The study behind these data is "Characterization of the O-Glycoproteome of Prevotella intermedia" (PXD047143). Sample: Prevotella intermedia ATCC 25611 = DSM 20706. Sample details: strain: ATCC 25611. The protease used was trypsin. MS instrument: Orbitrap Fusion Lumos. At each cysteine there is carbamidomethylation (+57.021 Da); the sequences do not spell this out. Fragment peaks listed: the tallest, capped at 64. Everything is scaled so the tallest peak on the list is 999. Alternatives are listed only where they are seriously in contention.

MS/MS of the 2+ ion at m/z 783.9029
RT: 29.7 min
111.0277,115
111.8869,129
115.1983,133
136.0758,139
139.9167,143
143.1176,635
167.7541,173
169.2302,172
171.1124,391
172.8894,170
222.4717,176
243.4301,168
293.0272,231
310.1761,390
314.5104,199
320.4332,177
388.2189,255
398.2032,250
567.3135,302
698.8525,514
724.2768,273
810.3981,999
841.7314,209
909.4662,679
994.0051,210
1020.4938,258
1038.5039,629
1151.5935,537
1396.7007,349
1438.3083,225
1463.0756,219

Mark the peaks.
m/z 810.40: y(7)
m/z 909.47: y(8)
m/z 143.12: a(2)
m/z 1038.50: y(9)
m/z 1151.59: y(10)
m/z 698.85: y(13)(2+)
m/z 171.11: b(2)
m/z 310.18: y(2)
m/z 1396.70: y(13)
m/z 567.31: y(4)
m/z 1020.49: y(9)-18
m/z 398.20: b(5)-18
m/z 136.08: imm(Y)

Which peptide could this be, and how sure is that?
GISGTLEVGADKEYK [secure]

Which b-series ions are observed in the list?
b2.

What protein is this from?
Ig-like domain-containing protein (PI172_0524, A0AAD1BJ73), residues 870 to 884 (not unique: other genes encoding it, 13).

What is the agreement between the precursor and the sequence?
Theoretical m/z = 783.9041, thus error = -1.6 ppm.